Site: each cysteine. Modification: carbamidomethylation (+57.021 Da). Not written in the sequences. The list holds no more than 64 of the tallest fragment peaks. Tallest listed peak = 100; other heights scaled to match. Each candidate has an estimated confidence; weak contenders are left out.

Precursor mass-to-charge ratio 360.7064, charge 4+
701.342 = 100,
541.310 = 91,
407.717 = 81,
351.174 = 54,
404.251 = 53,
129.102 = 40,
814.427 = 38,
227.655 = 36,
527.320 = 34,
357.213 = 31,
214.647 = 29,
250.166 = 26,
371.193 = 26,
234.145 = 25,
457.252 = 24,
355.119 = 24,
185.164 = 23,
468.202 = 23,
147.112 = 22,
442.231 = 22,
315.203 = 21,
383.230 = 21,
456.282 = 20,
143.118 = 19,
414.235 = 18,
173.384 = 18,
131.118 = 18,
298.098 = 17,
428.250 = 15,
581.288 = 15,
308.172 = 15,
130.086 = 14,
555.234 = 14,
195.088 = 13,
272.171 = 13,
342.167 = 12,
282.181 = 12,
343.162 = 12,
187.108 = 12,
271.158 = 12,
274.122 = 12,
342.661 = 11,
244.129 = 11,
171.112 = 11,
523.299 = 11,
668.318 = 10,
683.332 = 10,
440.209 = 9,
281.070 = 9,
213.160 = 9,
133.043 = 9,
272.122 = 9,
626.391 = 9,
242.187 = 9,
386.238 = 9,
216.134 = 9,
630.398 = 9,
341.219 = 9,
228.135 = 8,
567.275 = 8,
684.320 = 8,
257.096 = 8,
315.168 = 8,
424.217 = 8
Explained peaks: 147.112 = y1 +K, 234.145 = y2 +S, 404.251 = y4 +GL, 541.310 = y5 +H, 271.158 = y5 2+, 701.342 = y6 +C, 351.174 = y6 2+, 814.427 = y7 +L, 407.717 = y7 2+, 457.252 = y8 2+ +V, 242.187 = b2 +LK, 357.213 = b3 +D, 456.282 = b4 +V, 527.320 = b5 +A, 626.391 = b6 +V, 129.102 = y1-H2O, 130.086 = y1-NH3, 216.134 = y2-H2O, 386.238 = y4-H2O, 523.299 = y5-H2O, 683.332 = y6-H2O, 684.320 = y6-NH3, 342.167 = y6-H2O 2+, 342.661 = y6-NH3 2+, 143.118 = internal VA-CO, 171.112 = internal VA, 185.164 = internal VL-CO, 195.088 = internal HG, 213.160 = internal VL, 244.129 = internal KD, 274.122 = internal LC, 298.098 = internal CH, 308.172 = internal HGL, 355.119 = internal CHG, 414.235 = internal KDVA, 468.202 = internal LCHG, 133.043 = Imm-C(cam)
Putative peptide: LKDVAVLCHGLSK
Assignment confidence: 0.99
Lower-ranked matches: none close
Modified residues: only the fixed ones | Calculated mass: 1438.7966 Da | Precursor error: -0.1 ppm | Explained intensity: 70% | Bonds covered: 10 of 12 | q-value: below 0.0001 | Protein: DUF262 domain-containing protein (FEAC_28740, A0A0D8FQI6) | Location: 170-182 | Neutral mass: 1438.796 Da

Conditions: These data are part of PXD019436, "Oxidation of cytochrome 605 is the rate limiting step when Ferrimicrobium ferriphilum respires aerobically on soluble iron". The sample derives from Ferrimicrobium acidiphilum DSM 19497. Sample details: strain: DSM 19497; material: cells. Enzymatic digestion was performed using trypsin. Spectra were acquired by HCD fragmentation; the instrument was Orbitrap Fusion.